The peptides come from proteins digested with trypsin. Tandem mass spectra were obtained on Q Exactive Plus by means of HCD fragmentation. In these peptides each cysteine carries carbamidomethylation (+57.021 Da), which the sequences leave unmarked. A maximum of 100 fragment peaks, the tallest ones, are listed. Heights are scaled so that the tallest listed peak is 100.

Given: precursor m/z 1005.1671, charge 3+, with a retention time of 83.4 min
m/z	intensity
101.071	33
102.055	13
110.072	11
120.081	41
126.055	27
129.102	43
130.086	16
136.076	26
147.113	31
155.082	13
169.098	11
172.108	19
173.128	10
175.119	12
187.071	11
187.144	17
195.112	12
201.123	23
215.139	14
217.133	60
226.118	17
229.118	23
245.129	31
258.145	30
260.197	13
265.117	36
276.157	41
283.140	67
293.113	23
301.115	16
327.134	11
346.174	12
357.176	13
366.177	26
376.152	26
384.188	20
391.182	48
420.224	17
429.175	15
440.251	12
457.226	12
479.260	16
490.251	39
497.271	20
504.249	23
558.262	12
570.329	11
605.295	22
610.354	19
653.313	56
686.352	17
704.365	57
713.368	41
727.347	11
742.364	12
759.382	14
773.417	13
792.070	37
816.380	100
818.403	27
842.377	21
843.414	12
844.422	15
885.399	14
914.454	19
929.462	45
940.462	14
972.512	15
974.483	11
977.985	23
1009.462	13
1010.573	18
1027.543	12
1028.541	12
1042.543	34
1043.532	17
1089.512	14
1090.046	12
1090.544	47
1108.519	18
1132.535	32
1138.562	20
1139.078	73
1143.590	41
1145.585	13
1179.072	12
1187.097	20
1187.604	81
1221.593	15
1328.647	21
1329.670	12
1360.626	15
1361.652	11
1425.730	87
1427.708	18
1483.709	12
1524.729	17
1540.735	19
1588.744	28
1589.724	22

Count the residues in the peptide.
26 residues in total.

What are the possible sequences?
{"KM(ox)DLTVNGEQLDLDPGQTLIYYVDEK": "confident"}

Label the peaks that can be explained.
816.380 y6, 1425.730 y12, 283.140 int(PGQ), 704.365 b6, 653.313 y5, 391.182 y3, 1090.544 b20-H2O 2+, 929.462 y7, 129.102 y1-H2O, 713.368 y12 2+, 276.157 y2, 1143.590 y9, 490.251 y4, 1042.543 y8, 101.071 immonium Q, 1132.535 b10, 147.113 y1, 258.145 y2-H2O, 1588.744 b14, 818.403 b7, 136.076 immonium Y, 376.152 int(M(ox)DL), 504.249 b4, 605.295 b5, 384.188 int(PGQT), 497.271 int(PGQTL), 610.354 int(PGQTLI), 1540.735 y13, 686.352 b6-H2O, 130.086 y1-NH3, 301.115 int(NGE), 1360.626 b12, 429.175 int(NGEQ), 102.055 immonium E, 357.176 int(QLD), 457.226 int(LDLD), 558.262 b10-NH3 2+, 843.414 b15 2+, 440.251 b4-CH4SO

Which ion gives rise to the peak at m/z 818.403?
m/z 818.403 corresponds to b7, i.e. the first 7 residues (KMDLTVN), charge 1+.